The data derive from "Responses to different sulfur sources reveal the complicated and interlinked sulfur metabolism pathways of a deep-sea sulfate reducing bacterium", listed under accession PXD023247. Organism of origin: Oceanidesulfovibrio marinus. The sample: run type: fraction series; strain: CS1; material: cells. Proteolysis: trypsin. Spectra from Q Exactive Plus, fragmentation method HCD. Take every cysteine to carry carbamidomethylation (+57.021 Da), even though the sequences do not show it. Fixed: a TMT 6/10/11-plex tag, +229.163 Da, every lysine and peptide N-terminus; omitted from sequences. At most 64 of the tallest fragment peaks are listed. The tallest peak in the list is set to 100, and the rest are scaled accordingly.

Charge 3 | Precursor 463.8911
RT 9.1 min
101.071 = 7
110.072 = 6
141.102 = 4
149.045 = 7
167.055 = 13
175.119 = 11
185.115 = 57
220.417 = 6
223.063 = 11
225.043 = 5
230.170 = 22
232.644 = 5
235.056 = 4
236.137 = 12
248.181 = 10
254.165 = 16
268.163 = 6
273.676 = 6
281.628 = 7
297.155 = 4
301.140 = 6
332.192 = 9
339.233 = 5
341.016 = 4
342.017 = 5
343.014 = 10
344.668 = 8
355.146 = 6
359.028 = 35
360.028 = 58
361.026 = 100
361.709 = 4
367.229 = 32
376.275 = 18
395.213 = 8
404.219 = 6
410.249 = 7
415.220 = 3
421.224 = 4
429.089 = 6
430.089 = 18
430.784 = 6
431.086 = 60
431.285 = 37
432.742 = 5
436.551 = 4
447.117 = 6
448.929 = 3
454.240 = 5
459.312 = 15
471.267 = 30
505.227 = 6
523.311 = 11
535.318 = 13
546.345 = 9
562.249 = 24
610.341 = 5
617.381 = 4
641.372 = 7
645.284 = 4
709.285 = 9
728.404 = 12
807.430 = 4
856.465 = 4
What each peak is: 376.275 -> y1 +K, 523.311 -> y2 +M(ox), 610.341 -> y3 +S, 505.227 -> b2 +CD, 562.249 -> b3 +G, 709.285 -> b4 +M(ox), 459.312 -> y2-64, 546.345 -> y3-64, 617.381 -> y4-64, 332.192 -> y4-18^2, 645.284 -> b4-64, 230.170 -> tag ion
Plausible peptides:
* CDGM(ox)ASM(ox)K [highly likely]
PTMs: oxidation on M4 and oxidation on M7
Monoisotopic mass: 1388.6504 Da
Protein match: sulfate adenylyltransferase (sat, A0A6P1ZKR7)
Protein positions: 356-363
Species: Oceanidesulfovibrio marinus
Another precursor seems to contribute: HPAQSGLPAQR, charge 3, m/z 464.26; its peaks: 175.119 -> y1, 471.267 -> y4, 535.318 -> b3, 641.372 -> y6, 728.404 -> y7, 807.430 -> b6, 856.465 -> y8